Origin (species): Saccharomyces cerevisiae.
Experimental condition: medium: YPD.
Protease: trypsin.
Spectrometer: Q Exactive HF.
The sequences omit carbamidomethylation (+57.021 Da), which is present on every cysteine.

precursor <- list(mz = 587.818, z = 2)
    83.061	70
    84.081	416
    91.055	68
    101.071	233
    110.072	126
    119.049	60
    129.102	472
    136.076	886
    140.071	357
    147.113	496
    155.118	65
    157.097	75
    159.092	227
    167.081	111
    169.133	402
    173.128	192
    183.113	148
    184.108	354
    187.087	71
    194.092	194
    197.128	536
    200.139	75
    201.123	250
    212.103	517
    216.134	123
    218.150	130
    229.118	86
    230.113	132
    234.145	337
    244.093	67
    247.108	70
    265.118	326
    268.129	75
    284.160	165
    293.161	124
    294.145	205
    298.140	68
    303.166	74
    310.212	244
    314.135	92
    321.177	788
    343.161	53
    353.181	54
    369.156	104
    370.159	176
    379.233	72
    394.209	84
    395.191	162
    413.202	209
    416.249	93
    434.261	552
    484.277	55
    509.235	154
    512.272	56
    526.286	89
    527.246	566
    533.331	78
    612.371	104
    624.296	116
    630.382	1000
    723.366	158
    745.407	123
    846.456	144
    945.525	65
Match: QTVTDPVLSSK
Reliability: 99%
Mods: none; Chemical formula: C50H87N13O19; Calculated mass: 1173.6241 Da; Matched intensity: 63%; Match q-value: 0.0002
What each peak is:
147.113: y(1)
234.145: y(2)
321.177: y(3)
434.261: y(4)
533.331: y(5)
630.382: y(6)
745.407: y(7)
846.456: y(8)
945.525: y(9)
230.113: b(2)
129.102: y(1)-18
216.134: y(2)-18
303.166: y(3)-18
416.249: y(4)-18
612.371: y(6)-18
212.103: b(2)-18
413.202: b(4)-17
527.246: b(5)-18
624.296: b(6)-18
723.366: b(7)-18
101.071: a(1)
169.133: int(PV-28)
173.128: int(TV-28)
183.113: int(TV-18)
197.128: int(PV)
201.123: int(TV)
310.212: int(PVL)
314.135: int(TDP)
484.277: int(PVLSS)
84.081: immonium K-17